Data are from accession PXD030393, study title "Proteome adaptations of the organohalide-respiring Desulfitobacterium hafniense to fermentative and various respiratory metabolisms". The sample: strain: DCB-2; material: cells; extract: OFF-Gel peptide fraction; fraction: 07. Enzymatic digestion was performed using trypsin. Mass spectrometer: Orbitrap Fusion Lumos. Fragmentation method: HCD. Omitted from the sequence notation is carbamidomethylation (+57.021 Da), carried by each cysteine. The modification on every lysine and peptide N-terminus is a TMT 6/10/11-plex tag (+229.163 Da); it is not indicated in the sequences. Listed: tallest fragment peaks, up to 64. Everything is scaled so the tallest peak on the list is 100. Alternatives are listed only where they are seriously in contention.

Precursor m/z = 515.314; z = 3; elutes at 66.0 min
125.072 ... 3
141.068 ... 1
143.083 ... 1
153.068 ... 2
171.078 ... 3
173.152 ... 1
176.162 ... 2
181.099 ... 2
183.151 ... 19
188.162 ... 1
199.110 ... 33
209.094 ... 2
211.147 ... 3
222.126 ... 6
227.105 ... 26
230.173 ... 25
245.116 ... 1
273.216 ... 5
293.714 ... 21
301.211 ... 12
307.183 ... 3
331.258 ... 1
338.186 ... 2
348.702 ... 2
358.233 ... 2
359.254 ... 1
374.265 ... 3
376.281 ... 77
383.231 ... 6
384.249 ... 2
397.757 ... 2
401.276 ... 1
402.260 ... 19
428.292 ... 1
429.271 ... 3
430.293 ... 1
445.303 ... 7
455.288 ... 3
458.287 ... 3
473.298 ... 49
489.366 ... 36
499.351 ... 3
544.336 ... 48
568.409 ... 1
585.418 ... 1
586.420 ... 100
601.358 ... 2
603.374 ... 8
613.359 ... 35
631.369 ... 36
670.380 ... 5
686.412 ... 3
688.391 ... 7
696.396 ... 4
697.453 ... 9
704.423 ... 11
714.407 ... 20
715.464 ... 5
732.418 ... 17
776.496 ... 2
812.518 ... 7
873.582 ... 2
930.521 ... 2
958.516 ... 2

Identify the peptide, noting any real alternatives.
ATAASTPEPIK
Assignment confidence: 99%

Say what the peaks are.
int(AA) 143.083
int(TP-H2O) 181.099
int(PI-CO) 183.151
int(TP) 199.110
int(PE-H2O) 209.094
int(PI) 211.147
int(PE) 227.105
cleaved tag 230.173
a1 273.216
y3++ 293.714
b1 301.211
y4++ 358.233
y1-NH3 359.254
a2 374.265
y1 376.281
b2-H2O 384.249
y5-H2O++ 397.757
b2 402.260
a3 445.303
b3-H2O 455.288
b3 473.298
y2 489.366
b4 544.336
y3-H2O 568.409
y3 586.420
a5 603.374
b5-H2O 613.359
b5 631.369
y4-H2O 697.453
a6 704.423
b6-H2O 714.407
y4 715.464
b6 732.418
y5 812.518
a8 930.521
b8 958.516